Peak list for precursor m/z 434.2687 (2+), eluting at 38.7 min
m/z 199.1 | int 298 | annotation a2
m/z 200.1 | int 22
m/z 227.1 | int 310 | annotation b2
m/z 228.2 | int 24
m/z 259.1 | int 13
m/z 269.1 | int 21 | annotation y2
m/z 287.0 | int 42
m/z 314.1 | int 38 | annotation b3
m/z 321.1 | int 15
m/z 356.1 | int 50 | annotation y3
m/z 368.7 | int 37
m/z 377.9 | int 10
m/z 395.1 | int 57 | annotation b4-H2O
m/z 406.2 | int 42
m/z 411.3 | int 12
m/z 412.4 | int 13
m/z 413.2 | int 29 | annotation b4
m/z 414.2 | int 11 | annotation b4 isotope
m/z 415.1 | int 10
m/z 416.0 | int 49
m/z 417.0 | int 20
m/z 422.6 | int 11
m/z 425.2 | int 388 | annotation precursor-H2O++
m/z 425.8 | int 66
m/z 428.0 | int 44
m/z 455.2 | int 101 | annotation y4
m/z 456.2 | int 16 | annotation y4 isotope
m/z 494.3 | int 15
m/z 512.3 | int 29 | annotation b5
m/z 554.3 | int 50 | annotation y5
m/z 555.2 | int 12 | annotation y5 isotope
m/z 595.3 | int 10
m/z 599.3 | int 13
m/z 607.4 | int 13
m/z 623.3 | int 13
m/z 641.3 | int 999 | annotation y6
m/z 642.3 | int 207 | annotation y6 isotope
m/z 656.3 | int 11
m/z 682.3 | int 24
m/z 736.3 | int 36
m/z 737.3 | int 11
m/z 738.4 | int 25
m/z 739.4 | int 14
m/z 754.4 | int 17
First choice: LISVVSHL - fair, 70% / LISVVSHI - speculative, 30%
Precursor neutral mass: 866.523 Da

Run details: Sample details: run type: standard; material: synthetic tryptic peptide pool. Spectra from Orbitrap Fusion ETD, fragmentation method CID. Fragments were measured at unit resolution, so match them within 0.5 m/z. Source: synthetic peptides.